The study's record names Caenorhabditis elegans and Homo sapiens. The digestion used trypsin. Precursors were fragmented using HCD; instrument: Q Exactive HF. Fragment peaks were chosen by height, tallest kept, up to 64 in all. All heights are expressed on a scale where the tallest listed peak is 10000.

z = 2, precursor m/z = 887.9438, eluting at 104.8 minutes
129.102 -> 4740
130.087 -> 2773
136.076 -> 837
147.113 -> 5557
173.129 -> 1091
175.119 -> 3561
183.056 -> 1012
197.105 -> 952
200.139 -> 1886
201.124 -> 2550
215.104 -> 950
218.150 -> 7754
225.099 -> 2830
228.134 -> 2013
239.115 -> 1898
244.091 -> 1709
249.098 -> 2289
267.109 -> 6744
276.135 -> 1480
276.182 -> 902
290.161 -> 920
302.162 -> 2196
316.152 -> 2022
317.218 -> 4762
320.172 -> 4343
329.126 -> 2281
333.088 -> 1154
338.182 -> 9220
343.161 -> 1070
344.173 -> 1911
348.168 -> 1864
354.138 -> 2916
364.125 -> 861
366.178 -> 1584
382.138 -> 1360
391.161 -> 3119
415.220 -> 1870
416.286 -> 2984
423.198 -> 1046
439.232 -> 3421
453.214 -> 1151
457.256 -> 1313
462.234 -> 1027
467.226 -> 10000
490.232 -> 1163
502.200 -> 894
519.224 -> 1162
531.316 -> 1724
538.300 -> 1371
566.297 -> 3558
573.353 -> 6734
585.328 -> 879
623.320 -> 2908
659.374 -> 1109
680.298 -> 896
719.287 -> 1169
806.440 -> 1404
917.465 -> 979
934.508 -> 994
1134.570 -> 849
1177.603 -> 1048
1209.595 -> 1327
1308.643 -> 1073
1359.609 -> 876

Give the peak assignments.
{"y1": 147.113, "y2": 218.150, "y3": 317.218, "y4": 416.286, "y5": 531.316, "y6": 659.374, "y7": 806.440, "y8": 934.508, "y10": 1209.595, "y11": 1308.643, "b2": 201.124, "b3": 338.182, "b4": 467.226, "b5": 566.297, "b6": 623.320, "b11": 1359.609, "b11^2": 680.298, "y1-H2O": 129.102, "y1-NH3": 130.087, "y2-H2O": 200.139, "y8-NH3": 917.465, "y9-H2O": 1134.570, "b3-H2O": 320.172, "a2": 173.129, "a4": 439.232, "a5": 538.300, "internal SH-CO": 197.105, "internal DV": 215.104, "internal SH": 225.099, "internal HE-CO": 239.115, "internal QD": 244.091, "internal HE-H2O": 249.098, "internal HE": 267.109, "internal QF": 276.135, "internal QDV": 343.161, "internal HEV-H2O": 348.168, "internal HEV": 366.178, "internal FQD": 391.161, "internal HEVG": 423.198, "internal FQDV": 490.232, "internal QFQD": 519.224}

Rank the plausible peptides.
LSHEVGW[+31.9898]QFQDVVAK
Probability correct: 90%

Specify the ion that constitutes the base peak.
m/z 467.226 is assigned as b4, that is, the first 4 residues (LSHE), charge 1+.

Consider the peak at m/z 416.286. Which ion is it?
Ion: y4. m/z: 416.286. Corresponds to the last 4 residues (VVAK), charge 1+.

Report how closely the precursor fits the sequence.
A theoretical m/z of 887.9416 puts the error at +2.5 ppm.